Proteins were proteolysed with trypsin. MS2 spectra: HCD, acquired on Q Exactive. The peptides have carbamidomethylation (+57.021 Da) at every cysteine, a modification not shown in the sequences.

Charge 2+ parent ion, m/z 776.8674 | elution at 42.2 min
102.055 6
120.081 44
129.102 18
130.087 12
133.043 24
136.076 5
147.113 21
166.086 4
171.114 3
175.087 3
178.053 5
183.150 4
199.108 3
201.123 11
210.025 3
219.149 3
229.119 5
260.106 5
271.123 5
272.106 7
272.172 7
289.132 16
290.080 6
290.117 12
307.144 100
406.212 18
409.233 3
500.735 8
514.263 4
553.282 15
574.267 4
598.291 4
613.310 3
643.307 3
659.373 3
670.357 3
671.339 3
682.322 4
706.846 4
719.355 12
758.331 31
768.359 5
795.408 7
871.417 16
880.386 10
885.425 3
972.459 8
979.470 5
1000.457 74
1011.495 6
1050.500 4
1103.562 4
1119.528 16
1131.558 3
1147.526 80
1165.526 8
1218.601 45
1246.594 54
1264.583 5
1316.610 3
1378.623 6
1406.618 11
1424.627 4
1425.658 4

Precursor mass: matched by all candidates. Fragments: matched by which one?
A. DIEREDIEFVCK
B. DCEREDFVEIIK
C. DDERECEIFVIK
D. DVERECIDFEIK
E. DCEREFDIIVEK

A, peptide DIEREDIEFVCK. Matched b and y ions by option: 19 for A, 3 for B, 3 for C, 3 for D and 3 for E.

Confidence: 99%
Fragment annotation: 307.144 is y2; 1147.526 is b9; 1000.457 is b8; 1246.594 is b10; 1218.601 is a10; 120.081 is immonium F; 758.331 is b6; 133.043 is immonium C(cam); 147.113 is y1; 406.212 is y3; 129.102 is y1-18; 289.132 is y2-18; 1119.528 is a9; 871.417 is b7; 553.282 is y4; 290.117 is y2-17; 719.355 is y11^2; 130.087 is y1-17; 1406.618 is b11; 201.123 is a2; 972.459 is a8; 500.735 is b8^2; 795.408 is y6; 102.055 is immonium E; 1378.623 is a11; 768.359 is precursor-17^2; 260.106 is int(VC); 229.119 is b2; 598.291 is y9^2; 682.322 is y5; 574.267 is b9^2; 514.263 is b4; 643.307 is b5